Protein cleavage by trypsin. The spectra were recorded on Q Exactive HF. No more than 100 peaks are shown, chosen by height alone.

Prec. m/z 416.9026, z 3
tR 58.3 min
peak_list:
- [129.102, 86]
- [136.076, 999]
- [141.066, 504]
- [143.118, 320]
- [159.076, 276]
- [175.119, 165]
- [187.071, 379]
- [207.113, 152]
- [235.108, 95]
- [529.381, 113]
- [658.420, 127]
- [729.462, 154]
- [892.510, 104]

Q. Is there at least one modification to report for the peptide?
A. No, nothing to report.

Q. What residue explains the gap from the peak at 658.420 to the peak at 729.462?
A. Between the peaks lies a gap of 71.042, matching alanine (A), for which the residue mass is 71.037.

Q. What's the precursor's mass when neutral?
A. The m/z less the proton mass (1.00728), all multiplied by 3, is 1247.686 Da.

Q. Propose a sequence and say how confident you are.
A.
1. ADAVYAELLKR (confident, 99%)

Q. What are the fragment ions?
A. 175.119 -> y1 | 529.381 -> y4 | 658.420 -> y5 | 729.462 -> y6 | 187.071 -> b2 | 159.076 -> a2 | 207.113 -> internal YA-CO | 235.108 -> internal YA | 136.076 -> Imm-Y

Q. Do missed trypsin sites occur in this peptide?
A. The count is 1, after K10.

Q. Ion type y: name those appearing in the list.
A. y1, y4, y5 and y6.